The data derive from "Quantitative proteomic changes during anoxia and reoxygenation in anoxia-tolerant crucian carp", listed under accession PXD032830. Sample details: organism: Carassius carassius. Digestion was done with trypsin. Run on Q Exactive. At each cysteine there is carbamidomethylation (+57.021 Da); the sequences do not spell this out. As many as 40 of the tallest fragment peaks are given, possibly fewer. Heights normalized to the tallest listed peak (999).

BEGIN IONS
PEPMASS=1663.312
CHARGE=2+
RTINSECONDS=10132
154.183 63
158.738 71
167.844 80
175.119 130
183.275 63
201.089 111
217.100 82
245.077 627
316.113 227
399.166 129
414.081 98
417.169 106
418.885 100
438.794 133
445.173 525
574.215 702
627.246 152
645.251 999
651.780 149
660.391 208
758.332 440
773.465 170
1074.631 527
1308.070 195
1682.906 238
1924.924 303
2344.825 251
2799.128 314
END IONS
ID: (-17.03)-QAFDEAIAELDTLNEDSYKDSTLIMQLLR (prob. 90%)
Modified residues: cyclisation to pyroglutamate on the N-terminus
Molecular formula: C145H229N35O52S
Cleavages seen: 9 of 28
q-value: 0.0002
Observed mass: 3324.609 Da
Residues the ladder does not order: Q1-D4, A8-E15, D16-D20, S21-L23, M25-L28
Fragment annotation: 175.119: y_1, 201.089: internal EA, 245.077: internal DE, 316.113: internal DEA, 445.173: b_4, 574.215: b_5, 627.246: b_6-H2O, 645.251: b_6, 660.391: y_5, 758.332: b_7, 773.465: y_6, 1074.631: y_9, 1682.906: y_14